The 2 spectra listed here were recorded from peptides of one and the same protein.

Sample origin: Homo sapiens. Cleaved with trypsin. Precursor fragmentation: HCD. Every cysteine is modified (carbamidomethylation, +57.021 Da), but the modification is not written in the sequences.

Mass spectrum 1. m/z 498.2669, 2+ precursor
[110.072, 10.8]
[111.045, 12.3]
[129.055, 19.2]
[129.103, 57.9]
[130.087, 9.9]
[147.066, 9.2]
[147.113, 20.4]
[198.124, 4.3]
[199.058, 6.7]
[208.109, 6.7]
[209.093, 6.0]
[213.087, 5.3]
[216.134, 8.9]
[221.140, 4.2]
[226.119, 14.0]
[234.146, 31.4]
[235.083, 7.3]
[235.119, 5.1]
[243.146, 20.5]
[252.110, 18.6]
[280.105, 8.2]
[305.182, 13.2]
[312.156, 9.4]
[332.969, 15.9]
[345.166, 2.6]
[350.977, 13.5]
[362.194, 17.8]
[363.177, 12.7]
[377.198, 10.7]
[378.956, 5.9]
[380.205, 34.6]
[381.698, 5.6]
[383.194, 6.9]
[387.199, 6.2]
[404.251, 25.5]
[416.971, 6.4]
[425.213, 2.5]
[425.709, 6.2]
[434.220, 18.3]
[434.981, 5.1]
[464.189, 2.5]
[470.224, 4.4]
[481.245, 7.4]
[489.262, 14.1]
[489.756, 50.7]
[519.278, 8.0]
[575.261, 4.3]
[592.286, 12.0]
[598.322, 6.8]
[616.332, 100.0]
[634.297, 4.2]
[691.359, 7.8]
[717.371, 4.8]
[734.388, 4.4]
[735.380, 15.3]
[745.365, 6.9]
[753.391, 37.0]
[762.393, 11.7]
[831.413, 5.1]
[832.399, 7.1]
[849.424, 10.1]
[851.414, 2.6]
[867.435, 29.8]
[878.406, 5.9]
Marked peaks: y1 +K = 147.113 | y2 +S = 234.146 | y3 +A = 305.182 | y4 +V = 404.251 | y5 +D = 519.278 | y6 +P = 616.332 | y7 +H = 753.391 | y7++ = 377.198 | y8 +N = 867.435 | y8++ = 434.220 | b2 +KN = 243.146 | b3 +H = 380.205 | b5 +PD = 592.286 | b6 +V = 691.359 | b7 +A = 762.393 | b7++ = 381.698 | b8 +S = 849.424 | b8++ = 425.213 | y1-H2O = 129.103 | y1-NH3 = 130.087 | y2-H2O = 216.134 | y6-H2O = 598.322 | y7-H2O = 735.380 | y8-NH3++ = 425.709 | b2-NH3 = 226.119 | b3-H2O = 362.194 | b3-NH3 = 363.177 | b5-NH3 = 575.261 | b7-NH3 = 745.365 | b8-H2O = 831.413 | b8-NH3 = 832.399 | prec-H2O++ = 489.262 | prec-NH3++ = 489.756 | int(PD) = 213.087 | int(HP) = 235.119 | int(NH) = 252.110 | int(PDV) = 312.156 | int(PDVA) = 383.194 | int(NHPD) = 464.189 | int(PDVAS) = 470.224 | imm(H) = 110.072
Putative IDs:
1) KNHPDVASK	99%

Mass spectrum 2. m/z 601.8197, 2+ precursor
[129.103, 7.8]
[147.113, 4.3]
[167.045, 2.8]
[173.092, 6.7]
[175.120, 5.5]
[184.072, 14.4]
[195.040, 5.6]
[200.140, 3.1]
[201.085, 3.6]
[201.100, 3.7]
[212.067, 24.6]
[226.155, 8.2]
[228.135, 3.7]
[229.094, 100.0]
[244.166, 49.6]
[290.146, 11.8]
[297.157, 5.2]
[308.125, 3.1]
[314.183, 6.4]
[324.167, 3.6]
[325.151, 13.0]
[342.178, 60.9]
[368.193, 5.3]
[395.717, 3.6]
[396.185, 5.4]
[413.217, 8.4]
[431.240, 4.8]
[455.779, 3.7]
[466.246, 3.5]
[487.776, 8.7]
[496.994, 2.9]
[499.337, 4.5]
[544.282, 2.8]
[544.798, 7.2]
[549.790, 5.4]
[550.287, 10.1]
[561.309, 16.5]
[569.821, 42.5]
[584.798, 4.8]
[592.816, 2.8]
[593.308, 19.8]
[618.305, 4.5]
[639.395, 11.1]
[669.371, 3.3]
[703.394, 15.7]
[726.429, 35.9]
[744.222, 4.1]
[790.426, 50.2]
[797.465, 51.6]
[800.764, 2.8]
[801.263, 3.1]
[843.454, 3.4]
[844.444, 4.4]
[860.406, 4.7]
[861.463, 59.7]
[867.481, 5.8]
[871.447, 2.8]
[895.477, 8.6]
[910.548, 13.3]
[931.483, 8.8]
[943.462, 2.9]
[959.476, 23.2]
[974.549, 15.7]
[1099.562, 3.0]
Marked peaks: y1 +K = 147.113 | y2 +P = 244.166 | y4 +RV = 499.337 | y6 +GM(+15.99) = 703.394 | y7 +S = 790.426 | y7++ = 395.717 | y8 +A = 861.463 | y8++ = 431.240 | y9 +L = 974.549 | y9++ = 487.776 | y10++ +N = 544.798 | b2 +NN = 229.094 | b3 +L = 342.178 | b4 +A = 413.217 | b8 = 860.406 | b9 +V = 959.476 | y1-H2O = 129.103 | y2-H2O = 226.155 | y6-CH4SO = 639.395 | y7-CH4SO = 726.429 | y8-CH4SO = 797.465 | y8-H2O = 843.454 | y8-NH3 = 844.444 | y9-CH4SO = 910.548 | y9-CH4SO++ = 455.779 | b2-NH3 = 212.067 | b3-H2O = 324.167 | b3-NH3 = 325.151 | b4-NH3 = 396.185 | b9-CH4SO = 895.477 | a2 = 201.100 | a3 = 314.183 | a9 = 931.483 | prec-CH4SO++ = 569.821 | prec-H2O++ = 592.816 | prec-NH3++ = 593.308 | int(NL-CO) = 200.140 | int(NL) = 228.135
Putative IDs:
1) NNLASGM(+15.99)RVPK	99%

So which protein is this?
Gametocyte-specific factor 1 (GTSF1, Q8WW33).

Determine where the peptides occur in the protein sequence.
KNHPDVASK (39-47), NNLASGMRVPK (142-152).

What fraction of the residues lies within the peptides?
20 of 167 amino acid residues (12%).